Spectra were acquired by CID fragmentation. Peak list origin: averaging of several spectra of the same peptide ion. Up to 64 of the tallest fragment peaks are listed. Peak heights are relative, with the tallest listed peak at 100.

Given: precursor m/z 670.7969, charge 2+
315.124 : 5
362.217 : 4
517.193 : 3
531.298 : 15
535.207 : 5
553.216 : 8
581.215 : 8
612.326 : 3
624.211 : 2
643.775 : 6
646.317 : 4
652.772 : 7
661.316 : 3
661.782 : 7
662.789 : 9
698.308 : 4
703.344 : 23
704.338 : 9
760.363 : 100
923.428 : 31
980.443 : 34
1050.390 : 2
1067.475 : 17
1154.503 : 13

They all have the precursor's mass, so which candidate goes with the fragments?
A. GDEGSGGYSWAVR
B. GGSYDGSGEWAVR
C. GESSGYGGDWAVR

The answer is C, GESSGYGGDWAVR. Count of matched b and y ions: 1 for A, 2 for B and 9 for C.

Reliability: near certain, 99%
Labelled peaks: y4 = 531.298, a6 = 553.216, b6 = 581.215, y5 = 646.317, precursor-H2O^2 = 661.782, y6 = 703.344, y6 M+1 = 704.338, y7 = 760.363, y8 = 923.428, y9 = 980.443, y10 = 1067.475, y11 = 1154.503